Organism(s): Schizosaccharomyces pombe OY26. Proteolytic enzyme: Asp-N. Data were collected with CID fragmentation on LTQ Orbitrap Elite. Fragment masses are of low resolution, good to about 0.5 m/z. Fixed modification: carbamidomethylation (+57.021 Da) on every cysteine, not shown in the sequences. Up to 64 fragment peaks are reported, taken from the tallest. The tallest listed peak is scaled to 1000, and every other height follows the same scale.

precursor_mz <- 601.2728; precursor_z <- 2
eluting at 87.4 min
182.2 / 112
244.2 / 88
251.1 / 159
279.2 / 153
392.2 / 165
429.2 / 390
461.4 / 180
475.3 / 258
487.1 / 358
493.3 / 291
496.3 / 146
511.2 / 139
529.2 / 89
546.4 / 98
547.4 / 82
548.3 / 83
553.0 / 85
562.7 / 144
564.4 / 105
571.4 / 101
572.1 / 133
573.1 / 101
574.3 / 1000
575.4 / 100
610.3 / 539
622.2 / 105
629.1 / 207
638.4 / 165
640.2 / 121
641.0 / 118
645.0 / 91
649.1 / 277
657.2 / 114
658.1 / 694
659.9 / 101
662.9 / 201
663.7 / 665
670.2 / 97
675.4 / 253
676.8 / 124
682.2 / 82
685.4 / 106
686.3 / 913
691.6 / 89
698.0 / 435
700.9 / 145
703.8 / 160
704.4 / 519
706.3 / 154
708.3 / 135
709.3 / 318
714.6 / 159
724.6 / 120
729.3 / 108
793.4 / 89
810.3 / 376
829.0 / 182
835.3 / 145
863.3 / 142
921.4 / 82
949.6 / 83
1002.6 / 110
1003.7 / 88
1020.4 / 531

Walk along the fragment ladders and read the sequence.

A precursor at m/z 601.2728 with charge 2+ means a neutral mass of 1200.531 Da.

y-ion series, C-terminus onward, starting at 19.018 (water plus a proton):
y1 182.2: +163.2 = Y
y 496.3: +314.1 = possibly K/Q + W (order not shown)
y 610.3: +114.0 = N
y 709.3: +99.0 = V
y 810.3: +101.0 = T
Last y ion to MH+: 391.2 = a gap, left open

b ladder from the N-terminus, baseline proton = 1.007:
b2 279.2: +278.2 = possibly D + Y, or F + M, or M + M(+15.99) (order not shown)
b3 392.2: +113.0 = L/I
b4 493.3: +101.1 = T
b6 706.3: +213.0 = possibly G + R, or N + V (order not shown)
b7 835.3: +129.0 = E
b8 949.6: +114.3 = N
b9 1020.4: +70.8 = A
Interval from the last b ion to the full peptide (MH+ less H2O): 163.1 = Y

What the steps support is [278.2 Da]LTVNENAY; they leave the rest open. Read L as L or I.

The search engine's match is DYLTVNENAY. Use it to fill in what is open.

278.2 = DY (calculated 278.090)
Total: 1200.530 Da calculated, 1200.531 Da from the precursor.

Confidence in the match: 99%
Peaks accounted for: y1 182.2 | y4 496.3 | y5 610.3 | y6 709.3 | y7 810.3 | b2 279.2 | b3 392.2 | b4 493.3 | b6 706.3 | b7 835.3 | b8 949.6 | b9 1020.4 | b4-H2O 475.3 | b5-H2O 574.3 | a2 251.1 | b5-H2O iso1 575.4